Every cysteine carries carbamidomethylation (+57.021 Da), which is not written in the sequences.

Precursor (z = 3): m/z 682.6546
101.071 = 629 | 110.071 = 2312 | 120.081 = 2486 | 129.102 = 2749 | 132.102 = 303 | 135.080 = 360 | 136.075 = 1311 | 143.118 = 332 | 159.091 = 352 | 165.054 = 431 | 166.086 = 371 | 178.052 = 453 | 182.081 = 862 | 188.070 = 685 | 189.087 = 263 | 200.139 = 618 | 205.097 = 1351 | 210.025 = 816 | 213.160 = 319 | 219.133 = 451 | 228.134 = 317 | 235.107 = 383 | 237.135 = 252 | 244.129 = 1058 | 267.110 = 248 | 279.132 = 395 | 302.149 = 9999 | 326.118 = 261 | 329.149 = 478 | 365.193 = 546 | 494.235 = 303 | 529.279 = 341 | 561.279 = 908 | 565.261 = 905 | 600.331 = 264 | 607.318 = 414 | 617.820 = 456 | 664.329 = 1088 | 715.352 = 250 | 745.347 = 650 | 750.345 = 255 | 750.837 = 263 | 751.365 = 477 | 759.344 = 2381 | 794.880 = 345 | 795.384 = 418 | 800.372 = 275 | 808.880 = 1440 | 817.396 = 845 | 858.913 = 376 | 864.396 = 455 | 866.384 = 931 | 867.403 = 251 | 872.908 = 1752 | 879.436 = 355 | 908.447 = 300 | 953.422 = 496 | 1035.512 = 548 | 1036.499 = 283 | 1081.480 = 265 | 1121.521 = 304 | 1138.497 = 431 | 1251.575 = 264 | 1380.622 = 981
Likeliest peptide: KASYDVSDSGQLEHVQPW, confident, 99%
Mods: none | Calculated monoisotopic mass: 2044.9490 Da | Error: -3.4 ppm | Backbone bonds with an ion: 13 of 17 | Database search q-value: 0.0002 | Neutral mass: 2044.942 Da | Residues whose order the peaks leave open: K1-A2, S3-D5, G10-Q11
Marked peaks:
101.071 = 629 imm. Q | 110.071 = 2312 imm. H | 120.081 = 2486 unknown | 129.102 = 2749 unknown | 132.102 = 303 unknown | 135.080 = 360 unknown | 136.075 = 1311 imm. Y | 143.118 = 332 unknown | 159.091 = 352 imm. W | 165.054 = 431 unknown | 166.086 = 371 unknown | 178.052 = 453 unknown | 182.081 = 862 unknown | 188.070 = 685 unknown | 189.087 = 263 unknown | 200.139 = 618 b2 | 205.097 = 1351 y1 | 210.025 = 816 unknown | 213.160 = 319 unknown | 219.133 = 451 unknown | 228.134 = 317 internal-VQ | 235.107 = 383 unknown | 237.135 = 252 internal-HV | 244.129 = 1058 unknown | 267.110 = 248 internal-EH | 279.132 = 395 unknown | 302.149 = 9999 y2 | 326.118 = 261 unknown | 329.149 = 478 unknown | 365.193 = 546 internal-HVQ | 494.235 = 303 internal-EHVQ | 529.279 = 341 y4 | 561.279 = 908 unknown | 565.261 = 905 b5 | 600.331 = 264 unknown | 607.318 = 414 unknown | 617.820 = 456 unknown | 664.329 = 1088 b6 | 715.352 = 250 unknown | 745.347 = 650 unknown | 750.345 = 255 b14-H2O²⁺ | 750.837 = 263 b14-NH3²⁺ | 751.365 = 477 b7 | 759.344 = 2381 b14²⁺ | 794.880 = 345 unknown | 795.384 = 418 y6 | 800.372 = 275 b15-NH3²⁺ | 808.880 = 1440 b15²⁺ | 817.396 = 845 unknown | 858.913 = 376 unknown | 864.396 = 455 b16-NH3²⁺ | 866.384 = 931 b8 | 867.403 = 251 unknown | 872.908 = 1752 b16²⁺ | 879.436 = 355 unknown | 908.447 = 300 unknown | 953.422 = 496 b9 | 1035.512 = 548 unknown | 1036.499 = 283 unknown | 1081.480 = 265 unknown | 1121.521 = 304 unknown | 1138.497 = 431 b11 | 1251.575 = 264 b12 | 1380.622 = 981 b13

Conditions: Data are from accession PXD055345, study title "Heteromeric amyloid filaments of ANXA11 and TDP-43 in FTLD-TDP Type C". The biological material was derived from Homo sapiens. Sample details: material: prefrontal cortex, sarkosyl-insoluble filament extract; clinical group: FTLD-TDP type C; extract: sarkosyl-insoluble, chymotrypsin digest; fraction: 4. Protein cleavage by chymotrypsin. The instrument was Q Exactive Plus, and the fragmentation method was HCD.